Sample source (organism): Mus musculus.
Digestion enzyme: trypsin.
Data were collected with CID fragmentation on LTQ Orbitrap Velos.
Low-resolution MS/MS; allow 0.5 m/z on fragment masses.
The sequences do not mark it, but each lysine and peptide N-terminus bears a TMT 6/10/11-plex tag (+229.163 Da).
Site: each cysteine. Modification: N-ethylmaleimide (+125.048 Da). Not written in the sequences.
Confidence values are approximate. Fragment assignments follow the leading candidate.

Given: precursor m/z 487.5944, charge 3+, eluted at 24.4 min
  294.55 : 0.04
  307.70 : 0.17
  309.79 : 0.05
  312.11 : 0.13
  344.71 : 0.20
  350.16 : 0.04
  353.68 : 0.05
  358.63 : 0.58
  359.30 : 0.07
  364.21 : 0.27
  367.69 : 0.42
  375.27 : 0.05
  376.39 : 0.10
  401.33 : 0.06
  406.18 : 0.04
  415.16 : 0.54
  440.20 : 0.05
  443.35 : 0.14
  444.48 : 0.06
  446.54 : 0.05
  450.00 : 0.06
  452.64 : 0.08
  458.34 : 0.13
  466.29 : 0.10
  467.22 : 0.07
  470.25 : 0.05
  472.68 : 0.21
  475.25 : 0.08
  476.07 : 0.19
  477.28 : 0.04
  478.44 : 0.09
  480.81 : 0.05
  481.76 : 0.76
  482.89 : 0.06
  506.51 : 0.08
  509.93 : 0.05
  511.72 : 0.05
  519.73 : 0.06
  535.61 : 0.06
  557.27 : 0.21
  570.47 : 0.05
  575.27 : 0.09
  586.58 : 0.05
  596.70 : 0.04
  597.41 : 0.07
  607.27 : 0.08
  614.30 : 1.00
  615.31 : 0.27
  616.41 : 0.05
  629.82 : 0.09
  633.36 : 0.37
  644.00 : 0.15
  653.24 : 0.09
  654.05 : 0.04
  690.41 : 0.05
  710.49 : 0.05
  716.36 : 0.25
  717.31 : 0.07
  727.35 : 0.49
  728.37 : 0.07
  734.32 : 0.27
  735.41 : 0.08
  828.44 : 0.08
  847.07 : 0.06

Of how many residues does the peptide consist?
Its length is 11 residues.

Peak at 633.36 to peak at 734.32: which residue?
Difference 100.96, in line with threonine (T) (residue mass 101.05).

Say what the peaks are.
312.11 y(2), 443.35 y(3), 557.27 y(4), 614.30 y(5), 307.70 y(5)²⁺, 727.35 y(6), 364.21 y(6)²⁺, 828.44 y(7), 633.36 b(4), 734.32 b(5), 367.69 b(5)²⁺, 575.27 b(9)²⁺, 644.00 b(10)²⁺, 716.36 b(5)-H2O, 358.63 b(5)-H2O²⁺, 458.34 a(3), 415.16 y(7)²⁺ or b(6)-H2O²⁺, 481.76 parent-H2O³⁺, 444.48 y(3) 13C, 717.31 b(5)-H2O 13C, 728.37 y(6) 13C, 735.41 b(5) 13C

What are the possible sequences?
AGQFTLGNMHR - very strong, 99%

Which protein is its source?
Neutrophil gelatinase-associated lipocalin (Lcn2, P11672), residues 111 to 121; number of other genes with the same peptide: 1.

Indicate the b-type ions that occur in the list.
b4, b5, b9 and b10.

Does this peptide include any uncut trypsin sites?
No, none.

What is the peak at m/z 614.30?
m/z 614.30 is due to y(5), that is, the last 5 residues (GNMHR), charge 1+.